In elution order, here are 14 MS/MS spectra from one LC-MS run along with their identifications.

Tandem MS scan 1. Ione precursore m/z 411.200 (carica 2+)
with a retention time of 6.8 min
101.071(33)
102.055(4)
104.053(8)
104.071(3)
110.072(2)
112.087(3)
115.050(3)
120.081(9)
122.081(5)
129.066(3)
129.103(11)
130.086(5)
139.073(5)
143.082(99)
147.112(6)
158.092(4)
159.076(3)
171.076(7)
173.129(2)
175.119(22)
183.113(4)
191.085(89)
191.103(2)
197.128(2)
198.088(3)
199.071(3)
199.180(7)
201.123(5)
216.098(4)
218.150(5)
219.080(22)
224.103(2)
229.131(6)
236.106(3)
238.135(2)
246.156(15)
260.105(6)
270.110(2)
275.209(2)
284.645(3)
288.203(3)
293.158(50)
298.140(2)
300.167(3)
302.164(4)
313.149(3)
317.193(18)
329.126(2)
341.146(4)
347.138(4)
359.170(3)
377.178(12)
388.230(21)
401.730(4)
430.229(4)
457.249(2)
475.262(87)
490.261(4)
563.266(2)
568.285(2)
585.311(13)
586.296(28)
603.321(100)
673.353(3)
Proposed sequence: SMQSAAAR
Certainty: 0.99
Peak identities: y6 (603.321) | int. AA (143.082) | a2 (191.085) | y5 (475.262) | y6-H2O++ (293.158) | imm(Q) (101.071) | y6-NH3 (586.296) | b2 (219.080) | y1 (175.119) | y4 (388.230) | y3 (317.193) | y2 (246.156) | y6-H2O (585.311) | imm(M) (104.053) | y2-NH3 (229.131) | int. MQ (260.105) | y6++ (302.164) | int. QS (216.098) | b3 (347.138) | y1-NH3 (158.092) | imm(R-NH3) (112.087) | y7-NH3++ (359.170) | y3-NH3 (300.167) | int. QS-H2O (198.088) | int. SA (159.076) | y5++ (238.135) | y5-H2O (457.249) | b3-H2O (329.126)

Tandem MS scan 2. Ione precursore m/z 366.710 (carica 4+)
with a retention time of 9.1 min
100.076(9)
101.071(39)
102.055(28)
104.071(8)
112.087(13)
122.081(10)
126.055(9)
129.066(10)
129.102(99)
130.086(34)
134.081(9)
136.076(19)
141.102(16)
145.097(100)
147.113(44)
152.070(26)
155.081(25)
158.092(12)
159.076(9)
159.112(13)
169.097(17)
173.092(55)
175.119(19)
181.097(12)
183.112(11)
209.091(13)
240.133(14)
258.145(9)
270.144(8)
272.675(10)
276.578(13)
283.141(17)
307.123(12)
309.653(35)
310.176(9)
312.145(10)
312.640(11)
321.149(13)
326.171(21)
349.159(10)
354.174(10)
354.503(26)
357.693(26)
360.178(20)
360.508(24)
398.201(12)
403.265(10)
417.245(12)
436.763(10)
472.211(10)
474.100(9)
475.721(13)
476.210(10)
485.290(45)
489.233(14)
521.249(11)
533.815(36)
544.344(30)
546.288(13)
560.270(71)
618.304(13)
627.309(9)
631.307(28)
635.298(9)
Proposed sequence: ATQPPPAEKPATKK
Certainty: 0.90
Peak identities: a2 (145.097) | y1-H2O (129.102) | b2 (173.092) | y9++ (485.290) | y1 (147.113) | imm(Q) (101.071) | y10++ (533.815) | y1-NH3 (130.086) | y5 (544.344) | imm(E) (102.055) | b2-H2O (155.081) | b3-H2O (283.141) | b4 (398.201) | y5++ (272.675) | y8++ (436.763) | int. PAT (270.144)

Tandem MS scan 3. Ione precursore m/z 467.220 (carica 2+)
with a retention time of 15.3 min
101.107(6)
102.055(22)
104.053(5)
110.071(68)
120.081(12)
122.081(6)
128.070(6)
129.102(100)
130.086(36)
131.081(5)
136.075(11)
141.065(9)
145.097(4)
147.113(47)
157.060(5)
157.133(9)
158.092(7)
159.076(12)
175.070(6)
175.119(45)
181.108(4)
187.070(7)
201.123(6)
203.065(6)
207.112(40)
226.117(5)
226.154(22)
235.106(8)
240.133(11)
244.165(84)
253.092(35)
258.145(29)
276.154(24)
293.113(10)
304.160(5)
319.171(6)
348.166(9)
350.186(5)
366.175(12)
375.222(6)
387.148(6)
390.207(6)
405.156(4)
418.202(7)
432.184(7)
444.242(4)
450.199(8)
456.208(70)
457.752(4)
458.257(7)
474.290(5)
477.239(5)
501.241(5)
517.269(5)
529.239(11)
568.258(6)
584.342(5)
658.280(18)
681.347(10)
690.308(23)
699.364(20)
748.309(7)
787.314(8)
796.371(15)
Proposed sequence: HDLYEEK
Certainty: 0.99
Peak identities: y1-H2O (129.102) | imm(H) (110.071) | y1 (147.113) | y1-NH3 (130.086) | b2 (253.092) | y2-H2O (258.145) | y2 (276.154) | imm(E) (102.055) | b5 (658.280) | y6 (796.371) | b3 (366.175) | imm(Y) (136.075) | b4 (529.239) | y5 (681.347) | b3-H2O (348.166) | imm(K) (101.107) | y4 (568.258) | a4 (501.241)

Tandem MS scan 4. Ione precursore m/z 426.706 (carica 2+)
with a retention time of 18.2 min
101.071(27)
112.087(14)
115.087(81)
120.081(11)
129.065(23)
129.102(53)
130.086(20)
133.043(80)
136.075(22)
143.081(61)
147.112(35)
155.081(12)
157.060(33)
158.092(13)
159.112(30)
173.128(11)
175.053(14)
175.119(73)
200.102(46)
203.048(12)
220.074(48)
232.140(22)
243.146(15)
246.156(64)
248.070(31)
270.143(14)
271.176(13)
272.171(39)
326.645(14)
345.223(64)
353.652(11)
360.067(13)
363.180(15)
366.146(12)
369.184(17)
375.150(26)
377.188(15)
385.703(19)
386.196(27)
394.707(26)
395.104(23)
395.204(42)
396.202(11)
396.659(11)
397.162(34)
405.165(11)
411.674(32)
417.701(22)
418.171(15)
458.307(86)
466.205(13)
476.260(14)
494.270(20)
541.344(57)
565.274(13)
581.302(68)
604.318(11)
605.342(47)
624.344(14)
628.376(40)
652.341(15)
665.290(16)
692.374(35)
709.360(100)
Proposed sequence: C[Carbamidomethyl]SM[Oxidation]LVAR
Certainty: 0.99
Peak identities: y4 (458.307) | a1 (133.043) | y1 (175.119) | y3 (345.223) | y2 (246.156) | y5-CH4SO (541.344) | a2 (220.074) | y5 (605.342) | y6-CH4SO (628.376) | y6 (692.374) | b2 (248.070) | precursor-CH4SO++ (394.707) | b3 (395.104) | precursor-H2O++ (417.701) | imm(R-NH3) (112.087) | y1-NH3 (158.092)

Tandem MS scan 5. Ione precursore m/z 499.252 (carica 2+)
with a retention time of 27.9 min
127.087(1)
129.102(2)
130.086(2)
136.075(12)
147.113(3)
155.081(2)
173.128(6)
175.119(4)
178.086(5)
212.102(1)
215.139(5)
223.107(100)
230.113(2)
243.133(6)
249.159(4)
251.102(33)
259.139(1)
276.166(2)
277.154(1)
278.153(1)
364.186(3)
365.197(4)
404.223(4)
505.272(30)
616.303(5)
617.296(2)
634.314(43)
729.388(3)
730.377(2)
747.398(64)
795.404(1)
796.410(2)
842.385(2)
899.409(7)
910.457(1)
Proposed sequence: SYLETQTR
Certainty: 0.99
Peak identities: a2 (223.107) | y6 (747.398) | y5 (634.314) | b2 (251.102) | y4 (505.272) | imm(Y) (136.075) | int. LE (243.133) | int. LE-CO (215.139) | y5-H2O (616.303) | y1 (175.119) | y3 (404.223) | int. YL-CO (249.159) | y6-H2O++ (365.197) | y6-H2O (729.388) | b3 (364.186) | y2 (276.166) | int. TQ (230.113) | y6-NH3 (730.377) | int. TQ-H2O (212.102) | y2-NH3 (259.139) | int. YL (277.154) | y7 (910.457)

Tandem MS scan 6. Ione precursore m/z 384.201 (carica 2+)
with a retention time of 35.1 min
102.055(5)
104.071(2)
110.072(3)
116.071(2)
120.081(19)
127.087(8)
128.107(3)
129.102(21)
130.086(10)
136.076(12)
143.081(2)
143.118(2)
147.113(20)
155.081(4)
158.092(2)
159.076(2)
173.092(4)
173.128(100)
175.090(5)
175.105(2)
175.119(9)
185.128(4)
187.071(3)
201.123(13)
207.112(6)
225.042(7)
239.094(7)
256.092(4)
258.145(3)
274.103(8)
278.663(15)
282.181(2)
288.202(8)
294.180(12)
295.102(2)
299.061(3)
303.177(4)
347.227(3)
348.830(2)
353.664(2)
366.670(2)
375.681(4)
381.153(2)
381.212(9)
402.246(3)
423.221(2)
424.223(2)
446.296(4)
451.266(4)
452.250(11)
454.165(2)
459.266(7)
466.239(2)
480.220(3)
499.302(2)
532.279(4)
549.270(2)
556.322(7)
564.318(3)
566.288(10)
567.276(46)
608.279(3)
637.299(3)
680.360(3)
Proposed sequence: SLDASFK
Certainty: 0.99
Peak identities: a2 (173.128) | y5 (567.276) | y1-H2O (129.102) | y1 (147.113) | imm(F) (120.081) | b2 (201.123) | y2 (294.180) | y4 (452.250) | y1-NH3 (130.086) | y3 (381.212) | int. DAS (274.103) | int. DAS-H2O (256.092) | int. DA (187.071) | y6 (680.360) | int. AS (159.076) | y5-H2O (549.270)

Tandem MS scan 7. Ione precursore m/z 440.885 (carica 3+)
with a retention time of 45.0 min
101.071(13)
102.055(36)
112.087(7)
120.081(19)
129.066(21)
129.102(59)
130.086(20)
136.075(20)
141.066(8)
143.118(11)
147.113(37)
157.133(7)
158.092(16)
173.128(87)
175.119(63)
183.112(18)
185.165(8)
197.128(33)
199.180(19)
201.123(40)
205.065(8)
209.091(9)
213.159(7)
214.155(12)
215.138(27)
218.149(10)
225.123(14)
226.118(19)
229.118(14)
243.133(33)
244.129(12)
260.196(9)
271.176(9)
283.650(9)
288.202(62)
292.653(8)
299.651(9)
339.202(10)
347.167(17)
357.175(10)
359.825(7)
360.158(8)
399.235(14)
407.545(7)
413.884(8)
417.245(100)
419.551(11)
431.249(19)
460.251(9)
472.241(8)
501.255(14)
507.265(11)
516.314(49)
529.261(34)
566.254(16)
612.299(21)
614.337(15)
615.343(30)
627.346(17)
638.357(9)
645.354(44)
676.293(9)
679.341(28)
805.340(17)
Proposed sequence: DKLDGM[Oxidation]EVELR
Certainty: 0.99
Peak identities: y3 (417.245) | y1 (175.119) | y2 (288.202) | y4 (516.314) | y5 (645.354) | imm(E) (102.055) | b5 (529.261) | b6-CH4SO (612.299) | b2-H2O (226.118) | y5-H2O (627.346) | b7 (805.340) | y1-NH3 (158.092) | y3-H2O (399.235) | b2 (244.129) | precursor-CH4SO+++ (419.551) | b3-H2O (339.202) | y2-NH3 (271.176) | b6 (676.293) | b4 (472.241) | imm(R-NH3) (112.087)

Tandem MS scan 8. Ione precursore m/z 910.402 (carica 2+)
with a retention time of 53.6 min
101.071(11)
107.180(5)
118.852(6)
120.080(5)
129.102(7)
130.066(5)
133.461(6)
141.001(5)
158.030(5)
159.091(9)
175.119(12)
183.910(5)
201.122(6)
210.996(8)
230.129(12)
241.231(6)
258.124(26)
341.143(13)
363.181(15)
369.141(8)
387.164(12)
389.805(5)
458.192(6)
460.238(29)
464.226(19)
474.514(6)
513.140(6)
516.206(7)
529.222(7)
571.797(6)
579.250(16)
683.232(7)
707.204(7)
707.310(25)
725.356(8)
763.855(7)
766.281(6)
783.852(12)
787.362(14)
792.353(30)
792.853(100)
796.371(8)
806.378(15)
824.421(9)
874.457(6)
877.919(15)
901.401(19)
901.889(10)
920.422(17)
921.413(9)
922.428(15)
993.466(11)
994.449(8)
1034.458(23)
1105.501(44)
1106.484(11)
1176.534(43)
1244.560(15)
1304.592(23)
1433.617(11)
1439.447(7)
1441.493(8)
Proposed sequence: WAEEQAANNVQDTGMR
Certainty: 0.99
Peak identities: y10 (1105.501) | y11 (1176.534) | b2 (258.124) | y6 (707.310) | y9 (1034.458) | y12 (1304.592) | y4 (464.226) | precursor-H2O++ (901.401) | y8 (920.422) | y5 (579.250) | y3 (363.181) | y7 (806.378) | y1 (175.119) | b3 (387.164) | a2 (230.129) | imm(Q) (101.071) | precursor-NH3++ (901.889) | imm(W) (159.091) | b4 (516.206)

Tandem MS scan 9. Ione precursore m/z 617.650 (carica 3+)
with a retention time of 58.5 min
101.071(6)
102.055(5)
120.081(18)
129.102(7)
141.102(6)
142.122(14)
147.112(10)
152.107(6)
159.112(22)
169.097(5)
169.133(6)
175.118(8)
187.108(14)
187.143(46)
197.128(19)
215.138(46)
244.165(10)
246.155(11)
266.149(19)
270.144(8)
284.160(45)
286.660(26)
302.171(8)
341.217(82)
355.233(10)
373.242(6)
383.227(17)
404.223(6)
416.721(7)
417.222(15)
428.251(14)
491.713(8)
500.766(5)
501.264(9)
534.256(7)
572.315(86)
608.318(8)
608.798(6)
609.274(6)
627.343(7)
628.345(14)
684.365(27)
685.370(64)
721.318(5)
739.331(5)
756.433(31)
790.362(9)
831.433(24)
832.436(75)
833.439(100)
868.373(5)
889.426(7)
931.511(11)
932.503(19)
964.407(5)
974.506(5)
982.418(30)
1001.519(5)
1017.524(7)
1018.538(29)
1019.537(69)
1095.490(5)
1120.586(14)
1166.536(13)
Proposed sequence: GAHTADSVEGGIAIPAASAR
Certainty: 0.90
Peak identities: y6 (572.315) | y8 (756.433) | b11 (982.418) | y6++ (286.660) | b13 (1166.536) | y2 (246.155) | int. GIAI (355.233) | b11++ (491.713) | y1 (175.118) | a2 (101.071) | y4 (404.223) | imm(E) (102.055) | b8 (739.331) | b8-H2O (721.318) | b11-H2O (964.407) | b9 (868.373) | b12 (1095.490)
Another precursor seems to contribute: LTSVFGGAASPPK, 2+, precursor 616.34. Ions: y1 (147.112) | b2 (215.138) | y2 (244.165) | b3 (302.171) | y3 (341.217) | y4 (428.251) | y7 (627.343) | y8 (684.365) | y9 (831.433)

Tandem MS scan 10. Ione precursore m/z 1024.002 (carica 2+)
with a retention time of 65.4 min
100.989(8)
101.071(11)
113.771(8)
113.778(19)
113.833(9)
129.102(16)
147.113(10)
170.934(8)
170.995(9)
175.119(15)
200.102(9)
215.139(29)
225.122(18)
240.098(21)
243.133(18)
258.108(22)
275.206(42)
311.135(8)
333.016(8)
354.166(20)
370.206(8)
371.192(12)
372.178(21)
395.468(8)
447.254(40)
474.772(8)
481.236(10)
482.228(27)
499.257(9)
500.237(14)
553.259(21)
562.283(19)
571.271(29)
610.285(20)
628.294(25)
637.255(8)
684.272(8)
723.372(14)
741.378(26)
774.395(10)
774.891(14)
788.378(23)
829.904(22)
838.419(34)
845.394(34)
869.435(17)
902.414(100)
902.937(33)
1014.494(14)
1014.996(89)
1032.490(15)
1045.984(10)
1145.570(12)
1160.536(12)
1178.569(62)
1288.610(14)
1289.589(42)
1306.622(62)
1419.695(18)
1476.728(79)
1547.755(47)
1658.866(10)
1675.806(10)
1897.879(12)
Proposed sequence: ELEQAGIQYLGGPEDGDKK
Certainty: 0.99
Peak identities: y9 (902.414) | precursor-H2O++ (1014.996) | y14 (1476.728) | y11 (1178.569) | y12 (1306.622) | y15 (1547.755) | y12-NH3 (1289.589) | y2 (275.206) | y4 (447.254) | y8 (845.394) | y16++ (838.419) | y17++ (902.937) | b5 (571.271) | a2 (215.139) | b4-H2O (482.228) | b7 (741.378) | b6 (628.294) | y7 (788.378) | y16-NH3++ (829.904) | int. EQ (258.108) | int. EQ-H2O (240.098) | b3 (372.178) | b5-H2O (553.259) | b3-H2O (354.166) | b6-H2O (610.285) | y5 (562.283) | b2-H2O (225.122) | b2 (243.133) | y13 (1419.695) | b8 (869.435) | y1-H2O (129.102) | b9 (1032.490) | b7-H2O (723.372) | y15++ iso1 (774.891) | y12-H2O (1288.610) | b9-H2O (1014.494) | b4 (500.237) | int. LEQ (371.192) | y11-H2O (1160.536) | b10 (1145.570) | imm(Q) (101.071) | y1 (147.113) | y15++ (774.395) | y16 (1675.806) | int. QA (200.102) | y10-H2O++ (499.257) | int. QAGI (370.206)

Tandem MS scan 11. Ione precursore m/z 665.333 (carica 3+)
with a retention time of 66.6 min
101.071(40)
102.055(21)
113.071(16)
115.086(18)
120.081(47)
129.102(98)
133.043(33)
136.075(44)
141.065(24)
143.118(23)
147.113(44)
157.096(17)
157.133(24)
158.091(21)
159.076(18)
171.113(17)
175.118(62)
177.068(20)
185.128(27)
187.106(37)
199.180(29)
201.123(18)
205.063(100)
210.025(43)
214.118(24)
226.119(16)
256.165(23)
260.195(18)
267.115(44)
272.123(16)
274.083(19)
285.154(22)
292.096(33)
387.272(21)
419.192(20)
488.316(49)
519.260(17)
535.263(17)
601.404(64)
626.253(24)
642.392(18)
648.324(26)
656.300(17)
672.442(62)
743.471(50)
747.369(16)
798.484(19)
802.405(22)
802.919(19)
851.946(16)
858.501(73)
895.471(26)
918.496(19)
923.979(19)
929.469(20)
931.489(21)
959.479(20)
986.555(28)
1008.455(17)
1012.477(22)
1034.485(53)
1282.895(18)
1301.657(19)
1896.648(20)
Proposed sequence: M[Oxidation]GSVSSKDEAQDAALTVLR
Certainty: 0.99
Peak identities: b2 (205.063) | y8 (858.501) | y5 (601.404) | y6 (672.442) | y1 (175.118) | y7 (743.471) | y4 (488.316) | imm(Q) (101.071) | b3 (292.096) | y9 (986.555) | y17++ (895.471) | b2-CH4SO (141.065) | b12++ (626.253) | int. AAL (256.165) | y15++ (802.405) | imm(E) (102.055) | y3 (387.272) | y1-NH3 (158.091) | a2 (177.068) | y12 (1301.657) | b3-H2O (274.083) | y18++ (923.979) | y16++ (851.946)

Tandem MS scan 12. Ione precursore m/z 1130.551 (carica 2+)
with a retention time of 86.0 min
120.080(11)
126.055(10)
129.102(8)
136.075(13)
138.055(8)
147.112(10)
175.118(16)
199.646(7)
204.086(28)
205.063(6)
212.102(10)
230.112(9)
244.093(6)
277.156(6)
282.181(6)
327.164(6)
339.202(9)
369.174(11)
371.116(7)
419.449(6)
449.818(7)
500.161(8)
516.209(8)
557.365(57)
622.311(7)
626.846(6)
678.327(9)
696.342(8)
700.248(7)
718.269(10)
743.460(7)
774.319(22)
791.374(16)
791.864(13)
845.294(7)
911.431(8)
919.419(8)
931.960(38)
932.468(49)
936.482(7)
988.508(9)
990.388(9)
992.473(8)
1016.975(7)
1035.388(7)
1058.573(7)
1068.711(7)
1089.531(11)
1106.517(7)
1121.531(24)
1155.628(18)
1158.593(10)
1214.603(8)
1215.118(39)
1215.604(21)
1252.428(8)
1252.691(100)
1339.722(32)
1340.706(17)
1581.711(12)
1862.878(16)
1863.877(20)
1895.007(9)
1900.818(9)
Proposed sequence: QTVGM[Oxidation]DSWSPPPSMSVPLSLK
Certainty: 0.90
Peak identities: y12 (1252.691) | y5 (557.365) | y13 (1339.722) | precursor-H2O++ (1121.531) | y11 (1155.628) | b4-NH3 (369.174) | b7-NH3 (718.269) | b2-H2O (212.102) | y1 (147.112) | b9-H2O (990.388) | b2 (230.112) | y1-H2O (129.102) | b5-NH3 (516.209) | y10 (1058.573) | y7 (743.460) | y12++ (626.846)

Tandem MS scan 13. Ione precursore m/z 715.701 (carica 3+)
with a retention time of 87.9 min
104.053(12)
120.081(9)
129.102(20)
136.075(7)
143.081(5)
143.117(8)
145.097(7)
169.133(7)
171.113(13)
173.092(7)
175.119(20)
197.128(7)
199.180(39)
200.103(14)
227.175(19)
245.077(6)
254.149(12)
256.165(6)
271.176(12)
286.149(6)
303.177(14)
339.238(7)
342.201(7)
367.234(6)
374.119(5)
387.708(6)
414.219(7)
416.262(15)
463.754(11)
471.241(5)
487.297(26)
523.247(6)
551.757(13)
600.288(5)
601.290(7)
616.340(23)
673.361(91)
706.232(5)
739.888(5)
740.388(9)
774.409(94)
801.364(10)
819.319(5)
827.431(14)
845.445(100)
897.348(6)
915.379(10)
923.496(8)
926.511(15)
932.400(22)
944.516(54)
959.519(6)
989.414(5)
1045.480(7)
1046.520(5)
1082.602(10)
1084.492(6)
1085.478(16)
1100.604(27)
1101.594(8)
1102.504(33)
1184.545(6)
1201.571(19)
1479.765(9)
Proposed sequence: LLDEESNMLGVVATGEALQR
Certainty: 0.99
Peak identities: y8 (845.445) | y7 (774.409) | y6 (673.361) | y9 (944.516) | a2 (199.180) | b10 (1102.504) | y11 (1100.604) | y4 (487.297) | y5 (616.340) | b8 (932.400) | y1 (175.119) | b11 (1201.571) | b2 (227.175) | b10-NH3 (1085.478) | y9-H2O (926.511) | y3 (416.262) | y2 (303.177) | y8-H2O (827.431) | int. LG (171.113) | imm(M) (104.053) | y9-H2O++ (463.754) | b8-NH3 (915.379) | y11-H2O (1082.602) | b7 (801.364) | int. LG-CO (143.117) | y8-H2O++ (414.219) | int. AT-CO (145.097) | b9 (1045.480) | int. AT (173.092) | b3 (342.201) | b10-H2O (1084.492) | b11-NH3 (1184.545) | int. DE (245.077) | y7++ (387.708) | y2-NH3 (286.149) | int. GVV (256.165) | b5 (600.288) | b4 (471.241) | int. DEE (374.119)

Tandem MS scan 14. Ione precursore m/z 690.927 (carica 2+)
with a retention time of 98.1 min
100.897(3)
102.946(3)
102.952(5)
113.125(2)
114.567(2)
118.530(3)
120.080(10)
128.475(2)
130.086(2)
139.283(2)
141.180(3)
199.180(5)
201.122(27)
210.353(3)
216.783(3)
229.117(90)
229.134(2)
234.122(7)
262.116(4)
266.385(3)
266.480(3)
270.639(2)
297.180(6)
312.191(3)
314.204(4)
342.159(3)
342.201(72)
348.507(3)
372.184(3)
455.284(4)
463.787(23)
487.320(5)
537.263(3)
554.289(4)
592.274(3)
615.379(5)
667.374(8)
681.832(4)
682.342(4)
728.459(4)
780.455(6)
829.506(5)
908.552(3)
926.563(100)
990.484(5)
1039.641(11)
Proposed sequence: DLLLPTIQNLLK
Certainty: 0.99
Peak identities: y8 (926.563) | b2 (229.117) | b3 (342.201) | a2 (201.122) | y8++ (463.787) | y9 (1039.641) | int. PTIQNL (667.374) | y7 (829.506) | y5 (615.379) | y4 (487.320) | a3 (314.204) | y6 (728.459) | int. PTIQN (554.289) | b4 (455.284) | int. LPT (312.191) | y8-H2O (908.552) | y1-NH3 (130.086)

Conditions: The biological source of the sample is Marchantia polymorpha. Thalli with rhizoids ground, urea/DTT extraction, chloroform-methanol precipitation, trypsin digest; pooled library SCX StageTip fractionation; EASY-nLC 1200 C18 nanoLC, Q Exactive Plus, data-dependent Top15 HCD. Conditions of this sample: run type: fraction series; material: thallus with rhizoids; pooled conditions: Tak-1, Tak-2, Mpfer-1, Mpmri-1; extract: strong cation exchange fractionation; fraction: SCX fraction 6. The proteins had been digested by trypsin. Acquired on Q Exactive Plus with HCD.